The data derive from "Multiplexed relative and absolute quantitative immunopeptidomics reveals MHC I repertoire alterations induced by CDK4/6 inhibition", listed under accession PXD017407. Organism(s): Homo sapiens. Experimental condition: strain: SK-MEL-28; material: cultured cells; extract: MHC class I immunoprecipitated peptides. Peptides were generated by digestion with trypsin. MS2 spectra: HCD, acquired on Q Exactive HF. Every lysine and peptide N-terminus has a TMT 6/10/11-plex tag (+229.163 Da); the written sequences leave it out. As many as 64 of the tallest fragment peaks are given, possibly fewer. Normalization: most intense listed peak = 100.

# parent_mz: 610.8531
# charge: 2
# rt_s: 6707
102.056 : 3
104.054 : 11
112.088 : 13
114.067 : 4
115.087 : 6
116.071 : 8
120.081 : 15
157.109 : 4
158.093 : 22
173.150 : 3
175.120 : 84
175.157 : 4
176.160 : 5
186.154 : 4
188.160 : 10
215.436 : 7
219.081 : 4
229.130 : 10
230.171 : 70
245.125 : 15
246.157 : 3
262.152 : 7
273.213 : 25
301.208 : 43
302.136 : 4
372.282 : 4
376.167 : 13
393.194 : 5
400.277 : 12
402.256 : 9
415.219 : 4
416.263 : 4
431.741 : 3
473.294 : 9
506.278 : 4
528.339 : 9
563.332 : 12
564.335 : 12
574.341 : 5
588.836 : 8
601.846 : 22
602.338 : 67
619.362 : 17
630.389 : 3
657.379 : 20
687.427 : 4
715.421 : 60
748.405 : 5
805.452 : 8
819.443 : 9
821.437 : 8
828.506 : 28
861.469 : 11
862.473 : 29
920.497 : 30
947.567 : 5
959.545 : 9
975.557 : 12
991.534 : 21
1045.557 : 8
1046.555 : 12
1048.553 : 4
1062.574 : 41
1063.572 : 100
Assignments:
* 175.120 = y1
* 230.171 = intact tag
* 602.338 = b4
* 715.421 = b5
* 301.208 = b1
* 920.497 = y8
* 828.506 = b6
* 273.213 = a1
* 601.846 = prec-H2O^2
* 158.093 = y1-NH3
* 619.362 = y5
* 245.125 = y2-NH3
* 376.167 = y3-NH3
* 112.088 = immonium R-NH3
* 104.054 = immonium M
* 819.443 = y7
* 473.294 = b3
* 959.545 = b7
* 402.256 = b2
* 262.152 = y2
* 393.194 = y3
* 748.405 = y6
* 574.341 = a4
* 302.136 = int(TAE)
* 219.081 = int(MS)
* 506.278 = y4
* 415.219 = int(TAEL)
* 157.109 = y1-H2O
* 687.427 = a5
* 102.056 = immonium E
Best hit: ATAELIMSR
Confidence: 0.90
Other contenders: none
Calculated monoisotopic mass: 1219.6797 Da; Peptide ends: one end was not made by the enzyme; Residues whose order the peaks leave open: none